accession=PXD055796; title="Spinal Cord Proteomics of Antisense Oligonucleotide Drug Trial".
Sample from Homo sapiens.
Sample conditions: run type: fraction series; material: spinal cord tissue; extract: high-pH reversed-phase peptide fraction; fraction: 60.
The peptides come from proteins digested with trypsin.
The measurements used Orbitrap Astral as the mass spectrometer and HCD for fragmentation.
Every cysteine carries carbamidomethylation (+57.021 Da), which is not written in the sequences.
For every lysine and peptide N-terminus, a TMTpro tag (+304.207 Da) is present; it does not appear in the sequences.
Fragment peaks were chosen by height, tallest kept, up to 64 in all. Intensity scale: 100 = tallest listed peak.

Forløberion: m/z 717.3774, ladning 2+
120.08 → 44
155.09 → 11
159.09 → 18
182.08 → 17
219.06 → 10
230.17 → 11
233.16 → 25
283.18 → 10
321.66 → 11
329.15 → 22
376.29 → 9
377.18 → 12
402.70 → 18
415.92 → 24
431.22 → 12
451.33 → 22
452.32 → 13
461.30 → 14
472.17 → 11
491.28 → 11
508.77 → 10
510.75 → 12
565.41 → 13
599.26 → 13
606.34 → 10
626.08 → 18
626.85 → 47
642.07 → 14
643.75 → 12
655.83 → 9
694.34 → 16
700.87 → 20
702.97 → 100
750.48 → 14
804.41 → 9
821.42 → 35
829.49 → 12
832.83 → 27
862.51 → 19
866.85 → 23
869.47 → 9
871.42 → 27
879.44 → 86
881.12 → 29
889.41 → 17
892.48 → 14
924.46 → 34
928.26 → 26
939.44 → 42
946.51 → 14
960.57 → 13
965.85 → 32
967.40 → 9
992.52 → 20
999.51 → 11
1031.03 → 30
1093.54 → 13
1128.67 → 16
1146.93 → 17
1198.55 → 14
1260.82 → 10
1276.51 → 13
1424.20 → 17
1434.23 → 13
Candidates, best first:
1. TEAESGLLFY, 99%
Theoretical neutral mass: 1432.7411 Da
Precursor mass error: -0.6 ppm
Share of listed intensity explained: 16%
Backbone bonds with an ion: 5 of 9
Organism: Homo sapiens
Specificity: one end was not made by the enzyme
Stretches of unproven order: T1-A3, E4-G6
Marked peaks:
imm. F	120.08
y1	182.08
y2	329.15
b3	606.34
b5-H2O	804.41
b6	879.44
b7	992.52